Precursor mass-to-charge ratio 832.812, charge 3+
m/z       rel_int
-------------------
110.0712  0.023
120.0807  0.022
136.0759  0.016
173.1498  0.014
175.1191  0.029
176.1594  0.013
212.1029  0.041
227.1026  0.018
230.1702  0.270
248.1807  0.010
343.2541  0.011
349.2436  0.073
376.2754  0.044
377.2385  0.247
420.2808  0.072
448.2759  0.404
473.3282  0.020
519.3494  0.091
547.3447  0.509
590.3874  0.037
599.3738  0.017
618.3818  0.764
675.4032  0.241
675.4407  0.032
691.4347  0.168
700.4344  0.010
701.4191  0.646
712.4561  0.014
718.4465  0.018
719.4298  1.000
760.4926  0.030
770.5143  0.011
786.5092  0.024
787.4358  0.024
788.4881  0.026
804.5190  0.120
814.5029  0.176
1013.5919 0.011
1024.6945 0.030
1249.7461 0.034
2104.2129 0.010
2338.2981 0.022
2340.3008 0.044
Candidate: (tmt)-GQLALFSVSDK(tmt)TGLVEFAR
Confidence: 65%
Next best: none
Precursor neutral mass: 2495.414 Da
Identified fragments: y1 = 175.1191, y9 = 1249.7461, b4 = 599.3738, b5 = 712.4561, b16 = 2104.2129, imm. F = 120.0807, intact tag = 230.1702

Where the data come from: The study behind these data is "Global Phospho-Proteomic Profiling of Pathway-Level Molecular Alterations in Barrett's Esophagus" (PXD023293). Taxon: Homo sapiens. Sample details: material: esophageal biopsy; multiplexed: Barrett's esophagus, paired adjacent normal and non-Barrett's control biopsies. Enzymatic digestion was performed using trypsin. MS instrument: Q Exactive HF-X. Processing: isotope clusters collapsed and converted to charge 1; other peaks left as measured.